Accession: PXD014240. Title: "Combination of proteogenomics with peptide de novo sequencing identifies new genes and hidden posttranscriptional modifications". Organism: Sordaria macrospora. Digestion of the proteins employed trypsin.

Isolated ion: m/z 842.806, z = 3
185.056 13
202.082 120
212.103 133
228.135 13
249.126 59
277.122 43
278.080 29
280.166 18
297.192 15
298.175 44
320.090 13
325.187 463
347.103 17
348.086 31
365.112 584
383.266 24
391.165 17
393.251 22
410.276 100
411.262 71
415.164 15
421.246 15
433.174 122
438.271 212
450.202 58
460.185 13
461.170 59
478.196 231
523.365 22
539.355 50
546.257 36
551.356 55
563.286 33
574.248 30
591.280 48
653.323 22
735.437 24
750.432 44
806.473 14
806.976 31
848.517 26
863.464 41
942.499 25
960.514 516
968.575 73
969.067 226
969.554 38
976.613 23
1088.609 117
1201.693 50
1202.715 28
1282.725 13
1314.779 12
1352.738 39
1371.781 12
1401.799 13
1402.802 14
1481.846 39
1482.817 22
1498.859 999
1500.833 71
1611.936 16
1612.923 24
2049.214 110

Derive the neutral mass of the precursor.
By the relation M = (m/z − 1.00728) × 3, M is 2525.396 Da.

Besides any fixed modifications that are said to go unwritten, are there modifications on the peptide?
Yes, report dioxidation on M3.

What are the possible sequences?
SNM(diox)ILPNLIPSLIKPPISSFNAK
Match confidence: 0.90
Lower-ranked matches: none

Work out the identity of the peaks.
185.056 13 b2-NH3+
202.082 120 b2+
212.103 133 int PN
228.135 13 int NL
249.126 59 int M(diox)I-CO
277.122 43 int M(diox)I
278.080 29 int NM(diox)
280.166 18 int IPS-H2O
297.192 15 n/a
298.175 44 int IPS
320.090 13 n/a
325.187 463 int LPN
347.103 17 b3-H2O+
348.086 31 b3-NH3+
365.112 584 b3+
383.266 24 n/a
391.165 17 int NM(diox)I
393.251 22 n/a
410.276 100 n/a
411.262 71 int LIPS
415.164 15 n/a
421.246 15 n/a
433.174 122 n/a
438.271 212 int ILPN
450.202 58 a4+
460.185 13 b4-H2O+
461.170 59 b4-NH3+
478.196 231 b4+
523.365 22 n/a
539.355 50 int PSLIK
546.257 36 n/a
551.356 55 n/a
563.286 33 a5+
574.248 30 b5-NH3+
591.280 48 b5+
653.323 22 y6+
735.437 24 n/a
750.432 44 n/a
806.473 14 y15++
806.976 31 n/a
848.517 26 n/a
863.464 41 y8+
942.499 25 y9-H2O+
960.514 516 y9+
968.575 73 y18++
969.067 226 n/a
969.554 38 n/a
976.613 23 n/a
1088.609 117 y10+
1201.693 50 y11+
1202.715 28 n/a
1282.725 13 n/a
1314.779 12 y12+
1352.738 39 n/a
1371.781 12 n/a
1401.799 13 y13+
1402.802 14 y13+ M+1
1481.846 39 y14-NH3+
1482.817 22 n/a
1498.859 999 y14+
1500.833 71 n/a
1611.936 16 y15+
1612.923 24 n/a
2049.214 110 y19+

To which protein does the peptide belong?
eIF-2-alpha kinase activator GCN1 (SMACR_07644, A0A8S8ZWV6), residues 2065 to 2087.